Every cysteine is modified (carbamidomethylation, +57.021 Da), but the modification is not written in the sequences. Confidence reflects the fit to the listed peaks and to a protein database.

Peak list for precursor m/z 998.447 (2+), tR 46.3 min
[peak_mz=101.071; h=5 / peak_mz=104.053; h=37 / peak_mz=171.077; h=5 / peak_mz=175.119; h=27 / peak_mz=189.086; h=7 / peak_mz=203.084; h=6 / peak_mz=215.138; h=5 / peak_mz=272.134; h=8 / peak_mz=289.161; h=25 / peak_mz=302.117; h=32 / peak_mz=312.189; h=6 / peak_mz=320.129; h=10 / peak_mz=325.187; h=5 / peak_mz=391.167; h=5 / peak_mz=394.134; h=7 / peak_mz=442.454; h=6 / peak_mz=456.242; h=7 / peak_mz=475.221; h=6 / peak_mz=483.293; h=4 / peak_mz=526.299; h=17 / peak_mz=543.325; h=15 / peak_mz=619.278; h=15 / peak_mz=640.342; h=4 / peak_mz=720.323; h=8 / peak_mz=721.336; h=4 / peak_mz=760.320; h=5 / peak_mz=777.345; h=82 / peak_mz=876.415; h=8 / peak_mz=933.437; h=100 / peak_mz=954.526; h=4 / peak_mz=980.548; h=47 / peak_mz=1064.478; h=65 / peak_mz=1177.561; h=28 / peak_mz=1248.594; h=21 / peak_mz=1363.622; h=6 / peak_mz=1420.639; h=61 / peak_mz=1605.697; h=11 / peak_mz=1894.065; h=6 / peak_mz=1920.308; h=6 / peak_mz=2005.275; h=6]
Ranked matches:
1) STMAGQGDALMGVGTGSGENR (near certain, 99%)
Elemental formula: C77H130N26O32S2 | Calculated mass: 1994.8786 Da | Cleavages seen: 16 of 20
Fragment annotation:
175.12: y1
289.16: y2
475.22: y4
619.28: y6
720.32: y7
777.35: y8
876.42: y9
933.44: y10
1064.48: y11
1177.56: y12
1248.59: y13
1363.62: y14
1420.64: y15
189.09: b2
320.13: b3
391.17: b4
272.13: y2-NH3
760.32: y8-NH3
171.08: b2-H2O
302.12: b3-H2O
203.08: internal-MA
101.07: immonium Q
104.05: immonium M

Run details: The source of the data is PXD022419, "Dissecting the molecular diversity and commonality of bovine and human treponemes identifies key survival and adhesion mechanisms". Sample details: material: cell pellet. Digestion: trypsin. The spectra were recorded on Q Exactive.